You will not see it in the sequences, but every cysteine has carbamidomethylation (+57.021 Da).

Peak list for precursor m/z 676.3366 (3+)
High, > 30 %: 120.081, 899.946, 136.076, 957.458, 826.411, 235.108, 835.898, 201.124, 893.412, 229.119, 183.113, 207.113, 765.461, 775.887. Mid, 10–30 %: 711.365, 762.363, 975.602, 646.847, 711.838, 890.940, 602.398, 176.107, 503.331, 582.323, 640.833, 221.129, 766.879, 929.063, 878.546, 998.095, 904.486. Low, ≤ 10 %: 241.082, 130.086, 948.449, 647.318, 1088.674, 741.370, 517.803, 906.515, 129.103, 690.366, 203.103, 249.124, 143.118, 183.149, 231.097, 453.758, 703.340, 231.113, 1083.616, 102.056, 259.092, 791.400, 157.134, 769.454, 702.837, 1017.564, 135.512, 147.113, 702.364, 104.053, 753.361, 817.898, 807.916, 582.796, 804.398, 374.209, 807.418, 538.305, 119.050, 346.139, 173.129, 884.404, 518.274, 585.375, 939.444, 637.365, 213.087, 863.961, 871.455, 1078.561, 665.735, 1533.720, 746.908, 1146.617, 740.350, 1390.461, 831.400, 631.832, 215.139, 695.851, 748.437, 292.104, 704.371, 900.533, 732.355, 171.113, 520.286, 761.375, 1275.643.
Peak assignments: 147.113 y1 +K, 517.803 y8^2+, 582.323 y9^2+ +E, 646.847 y10^2+ +E, 711.365 y11^2+ +E, 775.887 y12^2+ +E, 826.411 y13^2+ +T, 899.946 y14^2+ +F, 957.458 y15^2+ +D, 229.119 b2 +LD, 129.103 y1-H2O, 130.086 y1-NH3, 704.371 y5-NH3, 791.400 y6-NH3, 904.486 y7-NH3, 1017.564 y8-NH3, 1146.617 y9-NH3, 1275.643 y10-NH3, 702.364 y11-H2O^2+, 766.879 y12-H2O^2+, 817.898 y13-NH3^2+, 890.940 y14-H2O^2+, 948.449 y15-H2O^2+, 201.124 a2, 203.103 int TE-CO, 213.087 int TE-H2O, 221.129 int FT-CO, 231.097 int TE, 231.113 int FT-H2O, 241.082 int EE-H2O, 249.124 int FT, 259.092 int EE, 102.056 immonium E, 104.053 immonium M, 120.081 immonium F
Peptide call: LDFTEEEELLSRRMMK (confidence 0.99)
Modified residues: none; Calculated mass: 2025.9863 Da; Error: +0.8 ppm; Explained intensity: 49%; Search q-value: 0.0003; Protein: Acylcarnitine hydrolase (Ces2c, Q91WG0); Residues: 476-491; Protein's organism: Mus musculus; Observed mass: 2025.988 Da

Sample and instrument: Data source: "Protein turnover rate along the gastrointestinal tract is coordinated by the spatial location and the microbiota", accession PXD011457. This one is from Mus musculus. Conditions of this sample: fraction: SAX fraction pH 3. The proteins had been digested by trypsin. Acquired with HCD fragmentation.